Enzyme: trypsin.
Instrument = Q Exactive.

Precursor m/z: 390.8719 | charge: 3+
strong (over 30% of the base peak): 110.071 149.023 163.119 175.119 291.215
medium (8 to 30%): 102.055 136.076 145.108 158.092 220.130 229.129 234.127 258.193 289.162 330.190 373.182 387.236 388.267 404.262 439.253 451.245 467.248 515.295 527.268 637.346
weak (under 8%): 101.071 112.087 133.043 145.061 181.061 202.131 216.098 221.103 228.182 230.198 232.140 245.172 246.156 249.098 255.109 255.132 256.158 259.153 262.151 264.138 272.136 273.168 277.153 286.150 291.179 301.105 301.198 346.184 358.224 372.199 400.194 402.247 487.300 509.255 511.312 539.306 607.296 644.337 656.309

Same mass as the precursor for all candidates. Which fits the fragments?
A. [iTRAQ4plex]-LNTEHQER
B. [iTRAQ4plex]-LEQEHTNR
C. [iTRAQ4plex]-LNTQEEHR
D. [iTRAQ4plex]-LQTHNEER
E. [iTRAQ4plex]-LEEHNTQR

Answer B: [iTRAQ4plex]-LEQEHTNR.

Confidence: 0.99
Explained peaks: 110.071 = immonium H, 175.119 = y1, 145.108 = intact tag, 158.092 = y1-NH3, 373.182 = y3-NH3, 515.295 = b3, 527.268 = y4, 258.193 = b1, 387.236 = b2, 289.162 = y2, 102.055 = immonium E, 372.199 = y3-H2O, 272.136 = y2-NH3, 644.337 = b4, 112.087 = immonium R-NH3, 255.132 = y4-H2O++, 101.071 = immonium Q, 230.198 = a1, 509.255 = y4-H2O, 487.300 = a3, 264.138 = y4++, 656.309 = y5